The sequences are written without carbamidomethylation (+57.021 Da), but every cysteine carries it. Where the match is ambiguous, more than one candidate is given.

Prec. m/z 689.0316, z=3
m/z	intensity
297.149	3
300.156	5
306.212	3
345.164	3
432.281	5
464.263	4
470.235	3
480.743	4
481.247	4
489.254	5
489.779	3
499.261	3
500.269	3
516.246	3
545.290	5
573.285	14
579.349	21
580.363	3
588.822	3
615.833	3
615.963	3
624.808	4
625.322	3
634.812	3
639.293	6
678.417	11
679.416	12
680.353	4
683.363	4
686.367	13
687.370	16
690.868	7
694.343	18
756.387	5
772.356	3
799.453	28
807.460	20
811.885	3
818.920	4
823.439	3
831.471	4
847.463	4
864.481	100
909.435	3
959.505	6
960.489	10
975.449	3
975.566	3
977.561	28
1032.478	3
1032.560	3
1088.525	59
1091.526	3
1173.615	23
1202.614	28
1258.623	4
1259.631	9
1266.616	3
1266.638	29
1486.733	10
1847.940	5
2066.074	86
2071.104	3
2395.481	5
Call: TKDDIIICEIGEVFK[hydroxyisobutyryl]AK, favoured; alternatively TKDDIIICEIGEVFKAK[hydroxyisobutyryl], outside chance
Organism: Mus musculus
Assigned peaks for the first candidate:
  432.281 y3
  579.349 y4
  678.417 y5
  807.460 y6
  864.481 y7
  977.561 y8
  1266.638 y10
  573.285 b5
  686.367 b6
  799.453 b7
  1088.525 b9
  1258.623 b11
  694.343 b12++
  1486.733 b13
  1847.940 b15
  847.463 y7-NH3
  545.290 y9-NH3++
  683.363 p-NH3+++
  300.156 internal-EIG
  516.246 internal-IICE

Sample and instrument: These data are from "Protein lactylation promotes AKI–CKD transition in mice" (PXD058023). Source organism: Mus musculus. The sample: material: kidney. Enzyme: trypsin. For these measurements the instrument was timsTOF Pro. Multiply charged fragments may be listed at their singly charged m/z, since the data were charge-deconvoluted.